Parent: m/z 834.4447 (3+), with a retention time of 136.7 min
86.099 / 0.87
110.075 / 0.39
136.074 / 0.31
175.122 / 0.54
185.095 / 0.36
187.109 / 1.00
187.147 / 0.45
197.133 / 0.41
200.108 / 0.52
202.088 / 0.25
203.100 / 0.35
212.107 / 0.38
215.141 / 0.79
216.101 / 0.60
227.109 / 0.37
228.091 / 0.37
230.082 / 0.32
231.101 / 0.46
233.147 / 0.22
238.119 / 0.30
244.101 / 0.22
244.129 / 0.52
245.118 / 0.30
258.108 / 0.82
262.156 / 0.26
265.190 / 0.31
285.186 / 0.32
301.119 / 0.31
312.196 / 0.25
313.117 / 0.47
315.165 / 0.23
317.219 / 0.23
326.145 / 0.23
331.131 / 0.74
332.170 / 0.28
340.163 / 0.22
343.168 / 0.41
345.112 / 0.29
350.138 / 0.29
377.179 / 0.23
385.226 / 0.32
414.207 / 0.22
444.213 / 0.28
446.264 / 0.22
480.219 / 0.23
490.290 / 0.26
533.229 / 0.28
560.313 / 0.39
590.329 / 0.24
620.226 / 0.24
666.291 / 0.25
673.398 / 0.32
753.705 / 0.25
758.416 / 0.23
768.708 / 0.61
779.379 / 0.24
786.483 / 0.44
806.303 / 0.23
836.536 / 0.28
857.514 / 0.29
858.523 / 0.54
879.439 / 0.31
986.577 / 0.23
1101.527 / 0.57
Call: TNDIAGDGTTTATILAQAIINEGLK, highly likely
Modifications: none | Chemical formula: C106H181N29O40 | Intensity explained: 28% | Backbone bonds with an ion: 9 of 24 | Order not shown by the fragments: T1-N2, A5-Q17, G23-K25
Ions assigned:
imm. L/I 86.099
b2 216.101
internal-GDG 230.082
internal-AGD 244.101
internal-NEG 301.119
b3-18 313.117
y3 317.219
b3 331.131
internal-NDI 343.168
y7-17^2 385.226
internal-NDIA 414.207
b4 444.213
y4 446.264
y5 560.313
y6 673.398
y7 786.483
y8 857.514

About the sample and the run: Leptospira biflexa cell proteins separated by SDS-PAGE; lanes cut into sections, in-gel digested, analysed by LC-MS/MS on a Q Exactive. Sample conditions: organism: Leptospira biflexa; strain: serovar Patoc strain Patoc 1 (Paris); fraction: gel section 11. Proteins were cut into peptides with trypsin. Data were collected on Q Exactive.